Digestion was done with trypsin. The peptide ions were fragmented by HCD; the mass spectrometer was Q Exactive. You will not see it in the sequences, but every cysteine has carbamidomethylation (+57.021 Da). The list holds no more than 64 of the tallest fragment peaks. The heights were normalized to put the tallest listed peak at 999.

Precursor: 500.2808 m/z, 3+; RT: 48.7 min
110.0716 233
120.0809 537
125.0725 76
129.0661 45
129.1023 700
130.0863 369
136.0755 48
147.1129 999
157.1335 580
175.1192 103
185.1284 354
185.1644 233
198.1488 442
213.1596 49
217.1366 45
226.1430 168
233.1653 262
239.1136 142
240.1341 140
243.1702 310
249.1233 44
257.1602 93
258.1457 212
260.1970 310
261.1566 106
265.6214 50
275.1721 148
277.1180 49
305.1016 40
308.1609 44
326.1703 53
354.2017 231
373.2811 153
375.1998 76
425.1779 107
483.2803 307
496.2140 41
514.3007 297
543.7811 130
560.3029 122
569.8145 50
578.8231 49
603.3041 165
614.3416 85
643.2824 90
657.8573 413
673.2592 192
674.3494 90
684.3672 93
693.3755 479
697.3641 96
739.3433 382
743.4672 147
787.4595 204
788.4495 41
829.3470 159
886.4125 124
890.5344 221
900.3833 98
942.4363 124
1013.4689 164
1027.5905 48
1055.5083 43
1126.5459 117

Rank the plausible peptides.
{"IASAEHFADAILLK": "confident"}

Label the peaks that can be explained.
110.0716	imm H
120.0809	imm F
129.1023	y1-H2O
130.0863	y1-NH3
147.1129	y1
157.1335	a2
185.1284	b2
243.1702	y2-NH3
260.1970	y2
373.2811	y3
425.1779	internal SAEH
514.3007	y9^2
569.8145	y10-H2O^2
578.8231	y10^2
614.3416	y11^2
657.8573	y12^2
684.3672	y13-H2O^2
693.3755	y13^2
743.4672	y7
890.5344	y8
942.4363	b9
1013.4689	b10
1027.5905	y9
1126.5459	b11

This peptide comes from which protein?
Uncharacterized protein (PSYICH_LOCUS4384, A0A9P0CR35), residues 686 to 699.

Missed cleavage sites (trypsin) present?
There are none.

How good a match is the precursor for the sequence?
The m/z should be 500.2803 in theory, so the error is +1.0 ppm.

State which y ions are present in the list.
y1, y2, y3, y7, y8, y9, y10, y11, y12 and y13.